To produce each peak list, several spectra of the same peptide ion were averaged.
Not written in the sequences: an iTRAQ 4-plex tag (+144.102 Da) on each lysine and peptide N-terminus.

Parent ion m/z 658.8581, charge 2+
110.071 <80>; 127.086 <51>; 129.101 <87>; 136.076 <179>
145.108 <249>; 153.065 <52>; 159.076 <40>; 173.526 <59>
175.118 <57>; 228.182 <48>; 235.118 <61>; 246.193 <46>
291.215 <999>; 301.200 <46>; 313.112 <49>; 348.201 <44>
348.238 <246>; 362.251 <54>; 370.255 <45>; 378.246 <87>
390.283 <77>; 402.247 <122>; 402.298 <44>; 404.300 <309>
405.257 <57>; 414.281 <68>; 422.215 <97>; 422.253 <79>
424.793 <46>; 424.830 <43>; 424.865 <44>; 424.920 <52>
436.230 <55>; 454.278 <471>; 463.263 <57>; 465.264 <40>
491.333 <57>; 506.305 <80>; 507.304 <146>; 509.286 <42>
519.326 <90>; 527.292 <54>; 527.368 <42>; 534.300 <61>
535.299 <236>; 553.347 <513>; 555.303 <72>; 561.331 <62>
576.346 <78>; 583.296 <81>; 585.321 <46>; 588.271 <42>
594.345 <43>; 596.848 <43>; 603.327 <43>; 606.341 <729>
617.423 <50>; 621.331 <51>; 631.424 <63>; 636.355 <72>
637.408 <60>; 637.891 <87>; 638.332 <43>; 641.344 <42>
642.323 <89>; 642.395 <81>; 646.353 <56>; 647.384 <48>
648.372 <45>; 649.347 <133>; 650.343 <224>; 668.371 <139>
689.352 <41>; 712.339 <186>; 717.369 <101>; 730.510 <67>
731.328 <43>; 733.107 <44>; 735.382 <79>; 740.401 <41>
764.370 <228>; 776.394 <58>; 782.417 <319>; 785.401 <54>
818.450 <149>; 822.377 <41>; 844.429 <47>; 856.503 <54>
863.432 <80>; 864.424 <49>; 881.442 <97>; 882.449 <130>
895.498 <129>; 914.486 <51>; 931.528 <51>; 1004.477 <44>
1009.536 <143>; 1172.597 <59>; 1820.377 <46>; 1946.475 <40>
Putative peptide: YNINDVYK
P(correct): 99%
Competing matches: none close
PTMs: only the fixed ones
Monoisotopic mass: 1315.7016 Da
Residues the ladder does not order: none
Interpreted peaks: 291.215 y1, 454.278 y2, 553.347 y3, 668.371 y4, 782.417 y5, 895.498 y6, 1009.536 y7, 422.215 b2, 535.299 b3, 649.347 b4, 764.370 b5, 863.432 b6, 507.304 a3, 650.343 precursor-NH3^2+, 136.076 imm(Y), 145.108 intact tag, 864.424 b6 M+1

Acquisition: Species: Plasmodium falciparum. Peptide fragmentation: HCD.